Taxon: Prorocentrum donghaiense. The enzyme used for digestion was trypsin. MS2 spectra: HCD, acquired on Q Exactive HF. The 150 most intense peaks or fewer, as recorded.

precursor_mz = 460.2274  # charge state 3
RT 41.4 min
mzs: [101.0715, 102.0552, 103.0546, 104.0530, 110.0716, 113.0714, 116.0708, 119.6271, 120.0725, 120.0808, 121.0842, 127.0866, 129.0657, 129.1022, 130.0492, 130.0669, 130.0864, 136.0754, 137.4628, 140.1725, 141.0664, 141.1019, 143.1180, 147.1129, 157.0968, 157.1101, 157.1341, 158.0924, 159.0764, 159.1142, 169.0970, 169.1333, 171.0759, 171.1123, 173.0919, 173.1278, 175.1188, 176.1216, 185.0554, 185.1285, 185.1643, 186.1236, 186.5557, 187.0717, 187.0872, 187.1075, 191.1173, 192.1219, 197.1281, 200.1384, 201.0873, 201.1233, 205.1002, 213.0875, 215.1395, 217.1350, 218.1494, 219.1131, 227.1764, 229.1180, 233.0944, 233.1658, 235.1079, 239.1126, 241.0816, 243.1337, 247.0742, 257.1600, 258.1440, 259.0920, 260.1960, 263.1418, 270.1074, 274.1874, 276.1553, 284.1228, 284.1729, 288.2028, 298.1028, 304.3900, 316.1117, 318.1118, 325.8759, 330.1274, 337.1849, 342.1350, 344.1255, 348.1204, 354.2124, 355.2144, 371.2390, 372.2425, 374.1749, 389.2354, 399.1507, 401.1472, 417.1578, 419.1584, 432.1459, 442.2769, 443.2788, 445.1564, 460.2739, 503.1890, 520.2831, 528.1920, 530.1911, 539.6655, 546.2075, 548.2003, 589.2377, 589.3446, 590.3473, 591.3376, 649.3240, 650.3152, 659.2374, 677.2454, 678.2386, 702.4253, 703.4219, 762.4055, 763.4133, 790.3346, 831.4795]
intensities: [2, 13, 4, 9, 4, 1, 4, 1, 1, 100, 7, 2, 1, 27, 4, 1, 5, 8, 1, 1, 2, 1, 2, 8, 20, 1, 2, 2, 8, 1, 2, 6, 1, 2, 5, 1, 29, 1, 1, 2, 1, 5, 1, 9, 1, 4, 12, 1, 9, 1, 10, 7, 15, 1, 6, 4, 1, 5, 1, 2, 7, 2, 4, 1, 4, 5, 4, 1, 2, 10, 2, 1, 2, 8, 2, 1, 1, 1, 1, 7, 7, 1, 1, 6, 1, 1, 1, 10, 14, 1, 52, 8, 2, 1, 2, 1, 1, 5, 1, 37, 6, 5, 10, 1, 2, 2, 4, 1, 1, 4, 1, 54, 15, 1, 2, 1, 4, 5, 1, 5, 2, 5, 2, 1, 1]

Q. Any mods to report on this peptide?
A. No reportable modification.

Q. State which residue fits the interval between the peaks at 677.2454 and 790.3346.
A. The residue matching the gap of 113.0892 is leucine or isoleucine (L/I), residue mass 113.0841.

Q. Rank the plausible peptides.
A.
  TMDAEEIFAPVR (very high)

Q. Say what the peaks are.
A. {"102.0552": "imm. E", "104.0530": "imm. M", "120.0808": "imm. F", "121.0842": "imm. F 13C", "141.1019": "internal AP-CO", "157.1101": "y1-H2O", "158.0924": "y1-NH3", "159.0764": "internal DA-CO", "169.0970": "internal AP", "169.1333": "internal PV-CO", "173.0919": "internal AE-CO", "175.1188": "y1", "176.1216": "y1 13C", "186.1236": "y3²⁺", "187.0717": "internal DA", "191.1173": "internal FA-CO", "192.1219": "internal FA-CO 13C", "197.1281": "internal PV", "201.0873": "internal AE", "205.1002": "a2", "215.1395": "internal EI-CO", "219.1131": "internal FA", "233.0944": "b2", "241.0816": "internal EE-H2O", "243.1337": "internal EI", "247.0742": "internal MD", "257.1600": "y2-NH3", "259.0920": "internal EE", "274.1874": "y2", "298.1028": "internal DAE-H2O", "316.1117": "internal DAE", "318.1118": "internal MDA", "330.1274": "internal AEE", "348.1204": "b3", "354.2124": "y3-NH3", "355.2144": "y3-NH3 13C", "371.2390": "y3", "372.2425": "y3 13C", "401.1472": "b4-H2O", "419.1584": "b4", "442.2769": "y4", "443.2788": "y4 13C", "445.1564": "internal DAEE", "530.1911": "b5-H2O", "548.2003": "b5", "589.3446": "y5", "590.3473": "y5 13C", "659.2374": "b6-H2O", "677.2454": "b6", "702.4253": "y6", "790.3346": "b7", "831.4795": "y7"}

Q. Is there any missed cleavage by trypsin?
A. Count: 0.

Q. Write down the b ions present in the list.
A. b2, b3, b4, b5, b6 and b7.

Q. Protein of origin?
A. NAD(P)(+)--arginine ADP-ribosyltransferase (PCOR1329_LOCUS14491, A0ABN9QY30, Prorocentrum cordatum), residues 244 to 255.

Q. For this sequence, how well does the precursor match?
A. By calculation the m/z is 460.2272, which means an error of +0.4 ppm.